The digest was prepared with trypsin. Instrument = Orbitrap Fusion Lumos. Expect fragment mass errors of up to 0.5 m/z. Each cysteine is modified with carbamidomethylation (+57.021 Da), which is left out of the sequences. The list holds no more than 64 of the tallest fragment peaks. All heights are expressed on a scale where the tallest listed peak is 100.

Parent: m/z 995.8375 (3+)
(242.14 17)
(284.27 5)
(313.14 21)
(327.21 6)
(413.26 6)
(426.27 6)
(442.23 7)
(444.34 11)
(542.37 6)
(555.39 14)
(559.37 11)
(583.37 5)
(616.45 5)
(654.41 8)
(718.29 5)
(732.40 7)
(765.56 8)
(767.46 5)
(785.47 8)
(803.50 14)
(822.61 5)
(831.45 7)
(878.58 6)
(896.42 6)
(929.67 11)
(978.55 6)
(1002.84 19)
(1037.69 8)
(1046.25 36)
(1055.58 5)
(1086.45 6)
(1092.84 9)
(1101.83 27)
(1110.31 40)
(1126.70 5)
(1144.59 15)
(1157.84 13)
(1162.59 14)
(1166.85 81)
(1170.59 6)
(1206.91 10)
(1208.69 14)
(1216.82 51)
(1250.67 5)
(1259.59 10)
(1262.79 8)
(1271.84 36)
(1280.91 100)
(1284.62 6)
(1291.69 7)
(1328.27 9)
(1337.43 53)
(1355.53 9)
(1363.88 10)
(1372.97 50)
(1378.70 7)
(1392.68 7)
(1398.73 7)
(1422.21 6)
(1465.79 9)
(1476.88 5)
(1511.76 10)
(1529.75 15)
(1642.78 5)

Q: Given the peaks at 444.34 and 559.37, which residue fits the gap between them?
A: The separation is 115.03, consistent with aspartate (D) at residue mass 115.03.

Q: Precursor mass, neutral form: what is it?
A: Taking the proton mass 1.00728 off the m/z and then multiplying by 3 gives 2984.491 Da.

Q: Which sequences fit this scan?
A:
1. AAVAIEVIQSFTLIHDDIMDEDDLRR (99%)

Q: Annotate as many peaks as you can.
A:
242.14 → b(3)
313.14 → b(4)
426.27 → b(5)
444.34 → y(3)
542.37 → y(4)-NH3
555.39 → b(6)
559.37 → y(4)
654.41 → b(7)
765.56 → y(12) 2+
767.46 → b(8)
785.47 → y(6)-H2O
803.50 → y(6)
1002.84 → y(16) 2+
1046.25 → y(17) 2+
1110.31 → y(18) 2+
1144.59 → y(9)-H2O
1162.59 → y(9)
1166.85 → y(19) 2+
1259.59 → y(10)-H2O
1262.79 → b(23)-H2O 2+
1271.84 → b(23) 2+
1280.91 → y(21) 2+
1328.27 → b(24) 2+ or y(22)-H2O 2+
1337.43 → y(22) 2+
1363.88 → y(23)-H2O 2+
1372.97 → y(23) 2+
1392.68 → y(11)
1422.21 → y(24) 2+
1511.76 → y(12)-H2O
1529.75 → y(12)
1642.78 → y(13)

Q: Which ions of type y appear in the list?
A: y3, y4, y6, y9, y11, y12, y13, y16, y17, y18, y19, y21, y22, y23 and y24.

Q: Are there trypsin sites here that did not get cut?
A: 1; cleavage was missed after R25.

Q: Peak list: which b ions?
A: b3, b4, b5, b6, b7, b8 and b23.

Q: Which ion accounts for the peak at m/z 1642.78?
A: Assignment for m/z 1642.78: y(13), i.e. the last 13 residues (IHDDIMDEDDLRR), charge 1+.